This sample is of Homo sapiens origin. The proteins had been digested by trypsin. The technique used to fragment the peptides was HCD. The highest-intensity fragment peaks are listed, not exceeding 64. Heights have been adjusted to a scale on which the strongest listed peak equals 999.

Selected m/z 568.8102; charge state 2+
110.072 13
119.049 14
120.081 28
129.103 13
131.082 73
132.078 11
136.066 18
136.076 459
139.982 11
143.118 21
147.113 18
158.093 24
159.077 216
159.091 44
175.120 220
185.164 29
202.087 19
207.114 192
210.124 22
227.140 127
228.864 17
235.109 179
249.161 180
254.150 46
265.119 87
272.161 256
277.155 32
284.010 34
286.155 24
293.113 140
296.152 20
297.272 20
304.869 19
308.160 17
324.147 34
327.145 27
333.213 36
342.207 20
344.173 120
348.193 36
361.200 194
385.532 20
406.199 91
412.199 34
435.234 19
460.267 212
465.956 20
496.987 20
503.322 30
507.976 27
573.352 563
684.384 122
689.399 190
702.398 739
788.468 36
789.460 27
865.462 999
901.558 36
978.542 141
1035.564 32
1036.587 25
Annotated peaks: y1 = 175.120, y2 = 361.200, y3 = 460.267, y4 = 573.352, y5 = 702.398, y6 = 865.462, y7 = 978.542, y8 = 1035.564, b2 = 159.077, b3 = 272.161, y1-NH3 = 158.093, y2-NH3 = 344.173, y5-H2O = 684.384, b3-H2O = 254.150, a2 = 131.082, int. LY-CO = 249.161, int. YE-CO = 265.119, int. LY = 277.155, int. VW = 286.155, int. YE = 293.113, int. LYE = 406.199, immonium Y = 136.076, immonium W = 159.091
Peptide call: TGLYELVWR
ID confidence: 99%
Next best: none
PTMs: none
Formula: C54H81N13O14
Precursor error: +2.9 ppm
Intensity explained: 77%
Source protein: Dehydrodolichyl diphosphate synthase complex subunit NUS1 (NUS1, Q96E22)
Organism: Homo sapiens
Residues the ladder does not order: none